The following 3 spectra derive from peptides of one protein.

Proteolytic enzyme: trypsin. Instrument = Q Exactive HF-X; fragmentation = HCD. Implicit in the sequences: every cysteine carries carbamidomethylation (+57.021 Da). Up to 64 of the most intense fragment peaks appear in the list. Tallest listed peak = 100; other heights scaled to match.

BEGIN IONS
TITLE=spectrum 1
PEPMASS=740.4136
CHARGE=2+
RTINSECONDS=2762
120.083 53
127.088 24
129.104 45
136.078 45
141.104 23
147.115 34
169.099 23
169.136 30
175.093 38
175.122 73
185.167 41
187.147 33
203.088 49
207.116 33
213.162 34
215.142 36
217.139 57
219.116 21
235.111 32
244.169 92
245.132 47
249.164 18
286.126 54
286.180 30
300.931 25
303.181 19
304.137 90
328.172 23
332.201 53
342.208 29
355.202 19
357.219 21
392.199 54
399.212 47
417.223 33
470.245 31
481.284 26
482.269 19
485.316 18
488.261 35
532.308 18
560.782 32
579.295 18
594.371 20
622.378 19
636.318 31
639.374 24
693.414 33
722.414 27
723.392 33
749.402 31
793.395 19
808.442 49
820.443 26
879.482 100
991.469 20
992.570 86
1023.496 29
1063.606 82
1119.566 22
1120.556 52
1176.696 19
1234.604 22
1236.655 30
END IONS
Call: AMTLALADAHLQPK 0.99
Marked peaks: [(129.104, "y1-H2O"), (147.115, "y1"), (175.093, "a2"), (187.147, "int TL-CO"), (203.088, "b2"), (215.142, "int TL"), (244.169, "y2"), (286.126, "b3-H2O"), (286.180, "int TLA"), (304.137, "b3"), (355.202, "y3-NH3"), (399.212, "b4-H2O"), (417.223, "b4"), (470.245, "b5-H2O"), (485.316, "y4"), (488.261, "b5"), (532.308, "y10++"), (622.378, "y5"), (639.374, "y12++"), (693.414, "y6"), (808.442, "y7"), (879.482, "y8"), (992.570, "y9"), (1063.606, "y10"), (1176.696, "y11"), (1236.655, "b12")]

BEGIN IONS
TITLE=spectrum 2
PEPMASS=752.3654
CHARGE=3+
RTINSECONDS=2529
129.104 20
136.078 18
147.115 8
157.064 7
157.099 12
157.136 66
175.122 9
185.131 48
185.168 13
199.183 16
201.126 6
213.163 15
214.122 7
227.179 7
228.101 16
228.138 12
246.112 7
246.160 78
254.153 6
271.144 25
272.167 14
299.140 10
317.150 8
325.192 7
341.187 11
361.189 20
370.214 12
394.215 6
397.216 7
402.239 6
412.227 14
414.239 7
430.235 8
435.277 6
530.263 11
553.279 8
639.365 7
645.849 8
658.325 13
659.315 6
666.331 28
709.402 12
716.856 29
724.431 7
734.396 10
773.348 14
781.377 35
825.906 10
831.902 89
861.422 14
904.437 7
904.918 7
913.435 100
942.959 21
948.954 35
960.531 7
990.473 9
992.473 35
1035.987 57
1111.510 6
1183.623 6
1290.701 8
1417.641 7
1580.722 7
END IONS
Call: ALSSAYTETPEAASRPFDDAR 0.99
Marked peaks: [(136.078, "imm. Y"), (157.136, "a2"), (175.122, "y1"), (185.131, "b2"), (201.126, "int LS"), (228.101, "int SSA-H2O"), (246.112, "int SSA"), (246.160, "y2"), (254.153, "b3-H2O"), (272.167, "b3"), (341.187, "b4-H2O"), (361.189, "y3"), (402.239, "a5"), (412.227, "b5-H2O"), (430.235, "b5"), (553.279, "y10++"), (666.331, "y12++"), (716.856, "y13++"), (781.377, "y14++"), (831.902, "y15++"), (904.437, "y16-H2O++"), (904.918, "y16-NH3++"), (913.435, "y16++"), (948.954, "y17++"), (992.473, "y18++"), (1035.987, "y19++")]

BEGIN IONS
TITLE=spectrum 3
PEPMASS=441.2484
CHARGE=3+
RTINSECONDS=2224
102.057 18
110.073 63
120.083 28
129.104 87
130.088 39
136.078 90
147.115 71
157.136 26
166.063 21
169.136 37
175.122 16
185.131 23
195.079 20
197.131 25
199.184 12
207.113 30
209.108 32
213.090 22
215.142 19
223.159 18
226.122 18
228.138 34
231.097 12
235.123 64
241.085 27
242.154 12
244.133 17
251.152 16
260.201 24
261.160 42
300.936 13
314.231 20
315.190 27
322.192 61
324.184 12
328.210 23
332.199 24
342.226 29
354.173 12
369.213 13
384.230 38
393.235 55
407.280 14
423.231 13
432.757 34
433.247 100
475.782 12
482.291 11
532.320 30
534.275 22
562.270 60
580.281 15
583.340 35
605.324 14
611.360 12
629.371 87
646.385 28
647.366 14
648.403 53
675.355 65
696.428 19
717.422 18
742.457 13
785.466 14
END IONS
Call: EELAHIPVTANK 0.99
Marked peaks: [(102.057, "a1"), (110.073, "imm. H"), (129.104, "y1-H2O"), (130.088, "y1-NH3"), (147.115, "y1"), (241.085, "b2-H2O"), (244.133, "y2-NH3"), (261.160, "y2"), (315.190, "y6++"), (322.192, "int LAH"), (332.199, "y3"), (354.173, "b3-H2O"), (433.247, "y4"), (475.782, "y9++"), (532.320, "y10++"), (562.270, "b5-H2O"), (580.281, "b5"), (611.360, "y6-H2O"), (629.371, "y6"), (675.355, "b6-H2O"), (742.457, "y7")]

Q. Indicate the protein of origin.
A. 3-oxoacyl-[acyl-carrier-protein] synthase 2 (fabF, A0A1D2LPD4, Brochothrix thermosphacta).

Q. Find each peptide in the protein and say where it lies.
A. ALSSAYTETPEAASRPFDDAR (204-224), AMTLALADAHLQPK (280-293), EELAHIPVTANK (322-333).

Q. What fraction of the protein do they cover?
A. 47 of 410 residues (11%).